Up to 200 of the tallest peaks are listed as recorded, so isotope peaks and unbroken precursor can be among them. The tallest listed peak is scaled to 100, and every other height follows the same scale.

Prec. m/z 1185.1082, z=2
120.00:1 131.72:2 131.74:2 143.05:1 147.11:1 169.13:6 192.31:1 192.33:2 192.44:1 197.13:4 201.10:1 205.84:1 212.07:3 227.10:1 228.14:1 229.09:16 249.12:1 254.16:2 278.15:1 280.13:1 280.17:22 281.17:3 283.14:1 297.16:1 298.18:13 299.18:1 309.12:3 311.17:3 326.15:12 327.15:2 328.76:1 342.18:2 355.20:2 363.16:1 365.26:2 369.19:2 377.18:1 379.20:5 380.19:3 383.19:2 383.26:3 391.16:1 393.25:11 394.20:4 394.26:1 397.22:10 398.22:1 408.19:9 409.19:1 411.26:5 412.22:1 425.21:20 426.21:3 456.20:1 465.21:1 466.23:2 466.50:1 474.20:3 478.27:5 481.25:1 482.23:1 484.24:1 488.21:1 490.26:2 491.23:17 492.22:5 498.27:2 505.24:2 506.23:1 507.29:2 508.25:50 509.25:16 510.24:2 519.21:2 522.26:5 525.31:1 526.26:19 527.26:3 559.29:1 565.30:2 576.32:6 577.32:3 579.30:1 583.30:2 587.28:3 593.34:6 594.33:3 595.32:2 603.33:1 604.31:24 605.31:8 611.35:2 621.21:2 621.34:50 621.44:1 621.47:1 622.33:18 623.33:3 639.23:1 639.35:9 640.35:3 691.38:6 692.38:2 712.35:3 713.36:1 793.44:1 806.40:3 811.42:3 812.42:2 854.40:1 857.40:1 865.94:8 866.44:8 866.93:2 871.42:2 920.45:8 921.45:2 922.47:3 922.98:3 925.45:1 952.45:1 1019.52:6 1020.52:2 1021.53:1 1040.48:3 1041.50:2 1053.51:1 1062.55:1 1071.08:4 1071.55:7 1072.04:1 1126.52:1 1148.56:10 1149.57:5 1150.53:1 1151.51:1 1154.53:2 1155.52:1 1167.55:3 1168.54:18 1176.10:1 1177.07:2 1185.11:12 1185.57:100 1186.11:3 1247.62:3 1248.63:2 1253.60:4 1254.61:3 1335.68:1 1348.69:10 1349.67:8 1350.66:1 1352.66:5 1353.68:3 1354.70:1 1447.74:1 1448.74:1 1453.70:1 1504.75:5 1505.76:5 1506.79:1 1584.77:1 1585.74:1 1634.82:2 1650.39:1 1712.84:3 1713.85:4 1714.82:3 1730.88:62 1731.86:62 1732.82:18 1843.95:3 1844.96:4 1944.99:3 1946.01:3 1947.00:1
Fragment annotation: 1730.88 = y16, 508.25 = b5-H2O, 621.34 = b6-H2O, 280.17 = int. PVT-H2O, 425.21 = b4, 526.26 = b5, 229.09 = b2, 509.25 = b5-NH3, 298.18 = int. PVT, 1185.11 = prec++, 326.15 = b3, 397.22 = a4, 1348.69 = y12, 1148.56 = y10, 408.19 = b4-NH3, 639.35 = b6, 866.44 = y16++ isotope, 920.45 = y8, 865.94 = y16++, 169.13 = int. PV-CO, 1019.52 = y9, 691.38 = y6, 1504.75 = y14, 1149.57 = y10 isotope, 411.26 = int. PVTI, 379.20 = y3, 478.27 = y4, 1505.76 = y14 isotope, 1071.08 = y20++, 1713.85 = y16-NH3, 197.13 = int. PV, 1844.96 = y17 isotope, 311.17 = int. NPV, 1946.01 = y18 isotope, 527.26 = b5 isotope, 309.12 = b3-NH3, 1944.99 = y18, 1247.62 = y11, 640.35 = b6 isotope, 1712.84 = y16-H2O, 922.47 = b9, 281.17 = int. PVT-H2O isotope, 806.40 = y7, 1843.95 = y17, 212.07 = b2-NH3, 921.45 = y8 isotope, 1020.52 = y9 isotope, 611.35 = a6, 1248.63 = y11 isotope, 692.38 = y6 isotope, 327.15 = b3 isotope, 498.27 = a5, 1448.74 = y13 isotope, 409.19 = b4-NH3 isotope, 299.18 = int. PVT isotope, 398.22 = a4 isotope, 147.11 = y1, 1947.00 = y18 2nd isotope, 278.15 = y2, 1447.74 = y13, 1021.53 = y9 2nd isotope, 1062.55 = y20-NH3++, 227.10 = int. PE, 1176.10 = prec-H2O++, 201.10 = a2
Candidate sequences:
1. NNPVTIPEGVTVEVNDNVVTMK 0.99
Calculated mass: 2368.1944 Da
Explained intensity: 51%
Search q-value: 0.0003
Protein's organism: Cellulophaga lytica
Precursor neutral mass: 2368.202 Da
Cleavage: one end was not made by the enzyme
Order taken from the database: P7-E8, N17-V18

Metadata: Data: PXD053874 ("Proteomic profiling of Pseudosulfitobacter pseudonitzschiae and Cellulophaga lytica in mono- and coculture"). The study covers Cellulophaga lytica and Pseudosulfitobacter pseudonitzschiae. Sample conditions: material: cells from agar colonies; medium: RMAR agar (1.2% agar). The proteins were cleaved with trypsin. The peptide ions were fragmented by HCD; the mass spectrometer was Orbitrap Exploris 480.